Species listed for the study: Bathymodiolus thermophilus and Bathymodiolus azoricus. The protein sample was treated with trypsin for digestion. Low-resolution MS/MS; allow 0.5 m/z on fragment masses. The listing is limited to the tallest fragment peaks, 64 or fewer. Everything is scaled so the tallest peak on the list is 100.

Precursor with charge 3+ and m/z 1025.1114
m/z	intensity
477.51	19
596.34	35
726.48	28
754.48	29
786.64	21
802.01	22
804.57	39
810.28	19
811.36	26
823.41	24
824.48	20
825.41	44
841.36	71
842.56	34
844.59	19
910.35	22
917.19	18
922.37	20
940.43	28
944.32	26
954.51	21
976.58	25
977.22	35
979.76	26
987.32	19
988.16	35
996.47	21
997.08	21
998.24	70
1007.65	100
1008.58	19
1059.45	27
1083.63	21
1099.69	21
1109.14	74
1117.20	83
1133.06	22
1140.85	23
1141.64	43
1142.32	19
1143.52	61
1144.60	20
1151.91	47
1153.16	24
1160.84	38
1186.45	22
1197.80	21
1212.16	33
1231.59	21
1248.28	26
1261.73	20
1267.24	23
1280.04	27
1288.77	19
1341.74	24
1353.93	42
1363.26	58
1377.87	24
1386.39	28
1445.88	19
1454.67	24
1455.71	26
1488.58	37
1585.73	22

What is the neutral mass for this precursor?
Multiplying (m/z − 1.00728) by 3 gives a neutral mass of 3072.312 Da.

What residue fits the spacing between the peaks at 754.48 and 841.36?
The peaks are 86.88 apart, matching serine (S) with residue mass 87.03.

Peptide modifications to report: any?
Yes. Modification list: oxidation on M17.

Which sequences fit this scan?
{"DAYSNLEYFHTIMSNGM[+15.9949]EISGTEYRE": 0.98}

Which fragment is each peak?
- 596.34: y4
- 754.48: y6
- 841.36: y7
- 954.51: y8
- 1083.63: y9
- 1488.58: y13
- 810.28: y14^2
- 1059.45: y18^2
- 1140.85: y19^2
- 1341.74: b11
- 1454.67: b12
- 1585.73: b13
- 922.37: b16^2
- 1117.20: b19^2
- 1160.84: b20^2
- 823.41: y7-H2O
- 842.56: y7 13C

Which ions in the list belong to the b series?
b11, b12, b13, b16, b19 and b20.

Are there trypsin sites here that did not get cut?
Missed after R25; count 1.

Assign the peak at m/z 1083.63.
Peak at m/z 1083.63, assigned y9: the last 9 residues (EISGTEYRE), charge 1+.